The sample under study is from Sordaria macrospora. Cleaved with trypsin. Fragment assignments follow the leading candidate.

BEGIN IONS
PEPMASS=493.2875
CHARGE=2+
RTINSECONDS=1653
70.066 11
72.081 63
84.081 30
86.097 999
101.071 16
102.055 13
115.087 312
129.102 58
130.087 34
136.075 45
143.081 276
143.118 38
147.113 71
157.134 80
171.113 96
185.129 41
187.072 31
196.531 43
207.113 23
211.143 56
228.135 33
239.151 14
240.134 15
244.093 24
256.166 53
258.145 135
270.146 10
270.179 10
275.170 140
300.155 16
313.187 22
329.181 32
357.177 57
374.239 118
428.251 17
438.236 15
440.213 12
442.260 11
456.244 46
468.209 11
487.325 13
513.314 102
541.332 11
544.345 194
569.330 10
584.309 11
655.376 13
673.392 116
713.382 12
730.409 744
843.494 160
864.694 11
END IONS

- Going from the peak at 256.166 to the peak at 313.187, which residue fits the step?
  A difference of 57.021 is observed; it matches glycine (G), residue mass 57.021.

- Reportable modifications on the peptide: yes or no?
  No, there is none to report.

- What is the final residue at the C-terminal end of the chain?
  K, lysine.

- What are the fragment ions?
  147.113: y1 +K | 374.239: y3 +LN | 673.392: y6 +VAE | 730.409: y7 +G | 843.494: y8 +L | 143.081: b2 +AA | 256.166: b3 +L | 313.187: b4 +G | 129.102: y1-H2O | 130.087: y1-NH3 | 655.376: y6-H2O | 713.382: y7-NH3 | 115.087: a2 | 143.118: internal LG-CO | 157.134: internal AL-CO | 171.113: internal LG | 185.129: internal AL | 228.135: internal LN | 270.179: internal LGV | 300.155: internal VAE | 357.177: internal ELN | 72.081: Imm-V | 84.081: Imm-K-NH3 | 86.097: Imm-L/I | 102.055: Imm-E

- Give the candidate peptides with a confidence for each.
  AALGVAELNK
Conf.: 0.99
Other candidates: -

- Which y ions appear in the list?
  y1, y3, y6, y7 and y8.